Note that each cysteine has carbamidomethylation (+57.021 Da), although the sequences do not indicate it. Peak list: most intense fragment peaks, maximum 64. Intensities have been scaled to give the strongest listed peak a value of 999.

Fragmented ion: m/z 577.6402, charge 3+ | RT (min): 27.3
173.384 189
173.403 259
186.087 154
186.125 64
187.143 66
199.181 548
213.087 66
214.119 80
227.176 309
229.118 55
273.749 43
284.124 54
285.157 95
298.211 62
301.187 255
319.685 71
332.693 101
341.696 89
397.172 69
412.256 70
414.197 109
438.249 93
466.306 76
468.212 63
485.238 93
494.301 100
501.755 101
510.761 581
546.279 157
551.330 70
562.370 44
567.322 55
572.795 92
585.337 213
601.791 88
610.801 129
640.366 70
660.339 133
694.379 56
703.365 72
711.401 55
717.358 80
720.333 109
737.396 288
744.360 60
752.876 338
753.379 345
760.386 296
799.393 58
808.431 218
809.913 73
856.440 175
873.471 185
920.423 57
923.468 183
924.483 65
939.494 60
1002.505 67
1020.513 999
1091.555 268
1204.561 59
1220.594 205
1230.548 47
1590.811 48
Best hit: LLANVEAPDAGEIHPGK 99%
Modified residues: none; Mass error: -0.7 ppm; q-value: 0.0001; Source protein: Putative ABC transporter ATP-binding protein YheS (yheS, A0A0D8FYT7); Position in protein: 371-387; Order taken from the database: P8-D9, G11-E12, P15-K17
Fragment assignments:
- internal AN, 186.087
- y2-H2O, 186.125
- a2, 199.181
- internal PD, 213.087
- internal NV, 214.119
- b2, 227.176
- internal VE, 229.118
- internal APD, 284.124
- internal ANV, 285.157
- b3, 298.211
- y3, 301.187
- b4, 412.256
- internal ANVE, 414.197
- y4, 438.249
- b5-NH3, 494.301
- y10-H2O 2+, 501.755
- y10 2+, 510.761
- y11 2+, 546.279
- y5, 551.330
- y12-H2O 2+, 601.791
- y12 2+, 610.801
- b6, 640.366
- y13 2+, 660.339
- b7-NH3, 694.379
- b7, 711.401
- y14 2+, 717.358
- y7, 737.396
- y15-NH3 2+, 744.360
- y15 2+, 752.876
- y15 2+ iso1, 753.379
- y8, 808.431
- y10-H2O, 1002.505
- y10, 1020.513
- y11, 1091.555
- y12, 1220.594

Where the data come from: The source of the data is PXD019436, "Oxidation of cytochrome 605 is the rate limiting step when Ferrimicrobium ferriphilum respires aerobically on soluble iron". The sample analysed here came from Ferrimicrobium acidiphilum DSM 19497. Conditions of this sample: run type: fraction series; strain: DSM 19497; material: cells; fraction: basic reverse phase fraction 08. Protease: trypsin. MS/MS on Orbitrap Fusion, fragmentation by HCD.